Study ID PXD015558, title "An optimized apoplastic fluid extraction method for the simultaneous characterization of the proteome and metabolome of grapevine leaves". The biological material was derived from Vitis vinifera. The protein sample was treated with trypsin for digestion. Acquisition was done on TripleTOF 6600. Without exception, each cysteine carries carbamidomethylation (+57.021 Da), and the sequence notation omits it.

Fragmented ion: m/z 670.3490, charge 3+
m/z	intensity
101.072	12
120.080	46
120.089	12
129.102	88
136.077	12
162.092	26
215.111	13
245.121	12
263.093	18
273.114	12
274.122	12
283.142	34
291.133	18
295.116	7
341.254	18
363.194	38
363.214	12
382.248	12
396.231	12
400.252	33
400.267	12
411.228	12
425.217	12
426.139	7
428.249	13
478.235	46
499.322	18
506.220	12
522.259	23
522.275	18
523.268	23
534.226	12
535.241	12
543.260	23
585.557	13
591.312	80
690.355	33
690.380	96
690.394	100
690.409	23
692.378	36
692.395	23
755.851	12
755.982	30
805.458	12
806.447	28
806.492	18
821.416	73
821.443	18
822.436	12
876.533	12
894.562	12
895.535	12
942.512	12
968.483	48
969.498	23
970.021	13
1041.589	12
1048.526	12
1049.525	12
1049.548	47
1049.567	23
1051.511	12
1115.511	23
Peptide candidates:
#1 VKLGTPGQLM(ox)FMVLDTSR	fairly confident, 90%
Chemical formula: C88H149N23O26S2
Precursor error: -11.6 ppm
Intensity explained: 44%
Precursor neutral mass: 2008.025 Da
Matched peaks: 363.194: y3 | 478.235: y4 | 591.312: y5 | 690.380: y6 | 821.416: y7 | 411.228: y7(2+) | 968.483: y8 | 1115.511: y9 | 755.851: y13(2+) | 341.254: b3 | 499.322: b5 | 894.562: b9 | 1041.589: b10 | 245.121: y2-17 | 1051.511: y9-64 | 876.533: b9-18 | 283.142: int(PGQ) | 400.252: int(KLGT) | 543.260: int(PGQLM(ox)) | 101.072: Q immonium | 120.080: F immonium | 969.498: y8 M+1